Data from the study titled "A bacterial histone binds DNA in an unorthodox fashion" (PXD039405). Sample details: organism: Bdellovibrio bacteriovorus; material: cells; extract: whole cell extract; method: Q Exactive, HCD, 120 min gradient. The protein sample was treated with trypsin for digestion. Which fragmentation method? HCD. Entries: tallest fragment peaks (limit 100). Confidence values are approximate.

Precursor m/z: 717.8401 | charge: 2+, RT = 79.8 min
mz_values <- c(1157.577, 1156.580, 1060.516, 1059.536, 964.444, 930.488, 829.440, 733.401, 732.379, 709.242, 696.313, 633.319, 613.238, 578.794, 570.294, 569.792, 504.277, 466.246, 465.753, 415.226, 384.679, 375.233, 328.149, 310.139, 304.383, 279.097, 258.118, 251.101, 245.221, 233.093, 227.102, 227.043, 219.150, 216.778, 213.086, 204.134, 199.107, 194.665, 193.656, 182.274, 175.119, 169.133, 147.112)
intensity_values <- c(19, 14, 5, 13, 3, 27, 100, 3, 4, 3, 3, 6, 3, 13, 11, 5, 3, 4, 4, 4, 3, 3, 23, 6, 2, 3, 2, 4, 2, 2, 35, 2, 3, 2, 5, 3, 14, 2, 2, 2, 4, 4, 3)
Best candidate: YDPETPVEETVR, probability 0.99
Monoisotopic mass: 1433.6674 Da
Explained peaks:
829.440	y_7
227.102	int(PE)
930.488	y_8
328.149	int(PET)
1157.577	y_10 isotope
199.107	int(TP)
1156.580	y_10
578.794	y_10^2+
1059.536	y_9
633.319	y_5
310.139	int(PET-18)
569.792	y_10-18^2+
213.086	int(DP)
732.379	y_6
415.226	y_7^2+
465.753	y_8^2+
251.101	a_2
175.119	y_1
279.097	b_2
504.277	y_4
375.233	y_3